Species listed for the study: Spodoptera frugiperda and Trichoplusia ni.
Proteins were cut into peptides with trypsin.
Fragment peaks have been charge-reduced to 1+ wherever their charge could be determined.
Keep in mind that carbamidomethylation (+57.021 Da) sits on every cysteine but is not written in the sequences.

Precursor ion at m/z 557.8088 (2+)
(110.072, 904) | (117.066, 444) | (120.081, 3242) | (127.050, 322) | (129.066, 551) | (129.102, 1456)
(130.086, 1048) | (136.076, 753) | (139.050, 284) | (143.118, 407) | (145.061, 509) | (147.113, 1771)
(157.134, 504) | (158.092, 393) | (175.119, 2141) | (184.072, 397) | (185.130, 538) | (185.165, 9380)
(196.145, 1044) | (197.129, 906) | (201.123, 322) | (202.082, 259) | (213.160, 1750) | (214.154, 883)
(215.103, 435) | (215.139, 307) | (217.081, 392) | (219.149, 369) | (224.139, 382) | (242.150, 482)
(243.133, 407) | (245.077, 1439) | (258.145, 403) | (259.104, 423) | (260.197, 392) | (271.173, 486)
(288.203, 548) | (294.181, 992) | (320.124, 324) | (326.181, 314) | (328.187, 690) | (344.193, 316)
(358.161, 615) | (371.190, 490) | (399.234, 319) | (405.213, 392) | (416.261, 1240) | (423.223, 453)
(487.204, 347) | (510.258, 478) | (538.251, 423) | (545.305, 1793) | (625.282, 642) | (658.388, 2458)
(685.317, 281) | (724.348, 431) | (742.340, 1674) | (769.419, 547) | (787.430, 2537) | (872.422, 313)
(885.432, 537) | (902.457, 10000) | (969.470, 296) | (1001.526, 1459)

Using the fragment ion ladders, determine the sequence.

For the precursor at m/z 557.8088 in charge state 2+, the neutral mass is 1113.603 Da.

Series: y; read from: C-terminus; start: water plus a proton (19.018):
y1 175.119: +156.101 = R
y2 288.203: +113.084 = L/I
y3 416.261: +128.058 = Q
y4 545.305: +129.044 = E
y5 658.388: +113.083 = L/I
y6 787.430: +129.042 = E
y7 902.457: +115.027 = D
y8 1001.526: +99.069 = V
Between the last y ion and the whole peptide (MH+): 113.08 = L/I

b-ion ladder, read starting at the N-terminus, from a single proton (1.007):
b2 213.160: +212.153 = possibly L/I + V
b3 328.187: +115.027 = D

Peptide matched to the spectrum: LVDELEQLR, computed mass 1113.603 Da. These steps cannot tell L from I.

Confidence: 0.99
Fragment annotation:
| m/z | ion |
|---|---|
| 158.092 | y1-NH3 |
| 175.119 | y1 |
| 185.165 | a2 |
| 213.160 | b2 |
| 214.154 | internal QL-CO |
| 215.103 | internal VD |
| 215.139 | internal EL-CO |
| 217.081 | internal DE-CO |
| 242.150 | internal QL |
| 243.133 | internal EL |
| 245.077 | internal DE |
| 271.173 | y2-NH3 |
| 288.203 | y2 |
| 328.187 | b3 |
| 358.161 | internal DEL |
| 371.190 | internal LEQ |
| 399.234 | y3-NH3 |
| 416.261 | y3 |
| 487.204 | internal DELE |
| 545.305 | y4 |
| 658.388 | y5 |
| 769.419 | y6-H2O |
| 787.430 | y6 |
| 885.432 | y7-NH3 |
| 902.457 | y7 |
| 1001.526 | y8 |